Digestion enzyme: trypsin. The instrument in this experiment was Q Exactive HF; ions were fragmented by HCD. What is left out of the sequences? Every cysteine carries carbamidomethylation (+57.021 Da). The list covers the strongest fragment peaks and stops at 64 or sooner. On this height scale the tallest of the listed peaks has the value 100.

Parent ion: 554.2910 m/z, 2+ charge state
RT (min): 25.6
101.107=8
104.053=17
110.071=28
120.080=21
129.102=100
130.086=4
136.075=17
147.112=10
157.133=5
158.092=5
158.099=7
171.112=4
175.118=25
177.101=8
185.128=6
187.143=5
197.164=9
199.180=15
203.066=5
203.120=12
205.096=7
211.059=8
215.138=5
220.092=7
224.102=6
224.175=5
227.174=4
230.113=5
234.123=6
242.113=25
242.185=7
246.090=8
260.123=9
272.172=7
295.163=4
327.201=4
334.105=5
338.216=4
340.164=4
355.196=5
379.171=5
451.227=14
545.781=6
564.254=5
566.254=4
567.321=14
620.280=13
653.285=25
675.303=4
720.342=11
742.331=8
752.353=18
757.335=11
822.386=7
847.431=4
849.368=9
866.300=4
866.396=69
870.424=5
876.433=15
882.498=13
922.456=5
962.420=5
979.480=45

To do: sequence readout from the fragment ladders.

The precursor has m/z 554.2910 and charge 2+, which gives a neutral mass of 1106.567 Da.

y fragments, read from the C-terminus, starting with one water and one proton (19.018):
y1 175.118: +156.100 = R
y3 451.227: +276.109 = a gap that could be E + F
y4 566.254: +115.027 = D
y5 653.285: +87.031 = S
y6 752.353: +99.068 = V
y7 866.396: +114.043 = N
y8 979.480: +113.084 = L/I
Remainder from the last y ion to MH+: 128.09 = K

Combined: KLNVSD{276.109}R. These steps give only the mass of each gap. Each L may be isoleucine.

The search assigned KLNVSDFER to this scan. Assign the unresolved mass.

276.109 Da is FE, whose residues add up to 276.111.
The peptide's calculated mass is 1106.572 Da.

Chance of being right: 99%
Peak annotations: y1 at 175.12, y3 at 451.23, y4 at 566.25, y5 at 653.29, y6 at 752.35, y7 at 866.40, y8 at 979.48, b2 at 242.19, y1-NH3 at 158.09, y7-NH3 at 849.37, b2-H2O at 224.18, b3-H2O at 338.22, a1 at 101.11, parent-NH3++ at 545.78, internal LNV at 327.20, immonium F at 120.08